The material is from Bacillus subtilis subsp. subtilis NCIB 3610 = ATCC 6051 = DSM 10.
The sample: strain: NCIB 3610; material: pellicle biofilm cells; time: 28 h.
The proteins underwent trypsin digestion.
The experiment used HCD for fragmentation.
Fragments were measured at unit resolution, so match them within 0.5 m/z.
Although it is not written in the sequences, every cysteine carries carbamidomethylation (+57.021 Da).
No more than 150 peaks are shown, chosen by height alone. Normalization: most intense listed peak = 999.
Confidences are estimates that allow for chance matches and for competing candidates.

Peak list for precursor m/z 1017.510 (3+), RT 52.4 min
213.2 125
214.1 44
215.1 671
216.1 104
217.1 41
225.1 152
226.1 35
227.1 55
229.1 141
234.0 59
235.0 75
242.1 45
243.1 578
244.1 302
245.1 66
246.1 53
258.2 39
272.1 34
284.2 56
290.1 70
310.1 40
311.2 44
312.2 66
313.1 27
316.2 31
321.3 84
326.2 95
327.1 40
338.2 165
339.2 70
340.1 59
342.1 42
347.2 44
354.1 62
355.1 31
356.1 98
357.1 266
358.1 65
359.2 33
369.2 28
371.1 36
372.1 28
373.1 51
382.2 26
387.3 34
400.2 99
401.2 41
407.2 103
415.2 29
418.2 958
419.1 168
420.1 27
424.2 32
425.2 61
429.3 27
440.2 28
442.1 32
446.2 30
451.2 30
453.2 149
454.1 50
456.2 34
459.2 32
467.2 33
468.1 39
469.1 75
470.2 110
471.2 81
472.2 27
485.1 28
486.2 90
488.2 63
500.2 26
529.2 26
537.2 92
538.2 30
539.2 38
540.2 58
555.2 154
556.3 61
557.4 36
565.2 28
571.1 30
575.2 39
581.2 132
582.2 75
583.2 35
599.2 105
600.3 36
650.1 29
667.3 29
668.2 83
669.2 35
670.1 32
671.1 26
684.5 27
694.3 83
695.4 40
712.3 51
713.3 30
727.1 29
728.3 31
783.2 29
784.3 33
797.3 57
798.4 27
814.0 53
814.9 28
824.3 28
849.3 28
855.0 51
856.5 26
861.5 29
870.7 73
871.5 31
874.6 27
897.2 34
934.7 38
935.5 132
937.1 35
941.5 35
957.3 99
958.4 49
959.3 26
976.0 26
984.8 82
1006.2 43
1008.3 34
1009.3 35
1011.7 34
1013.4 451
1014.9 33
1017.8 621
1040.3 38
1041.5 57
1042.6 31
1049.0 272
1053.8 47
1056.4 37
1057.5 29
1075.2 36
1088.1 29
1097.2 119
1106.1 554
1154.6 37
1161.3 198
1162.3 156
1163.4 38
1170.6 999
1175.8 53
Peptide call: ELLDQLENAGVEIRGDELVCELHPSSK
P(correct): 99%
Calculated mass: 3049.5026 Da
Share of listed intensity explained: 38%
Backbone bonds with an ion: 15 of 26
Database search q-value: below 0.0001
Protein: Gamma-glutamyl phosphate reductase (proA, P39821)
Position in protein: 274-300
What each peak is: 418.2 y4, 215.1 a2, 243.1 b2, 1013.4 y18++, 1049.0 y19++, 419.1 y4 isotope, 338.2 b3-H2O, 555.2 y5, 225.1 b2-H2O, 453.2 b4-H2O, 581.2 b5-H2O, 599.2 b5, 400.2 y4-H2O, 957.3 y8, 356.1 b3, 321.3 y3, 694.3 b6-H2O, 668.2 y6, 984.8 y17++, 556.3 y5 isotope, 234.0 y2, 797.3 y7, 712.3 b6, 454.1 b4-H2O isotope, 958.4 y8 isotope, 1056.4 y9, 600.3 b5 isotope, 669.2 y6 isotope, 713.3 b6 isotope, 1057.5 y9 isotope, 798.4 y7 isotope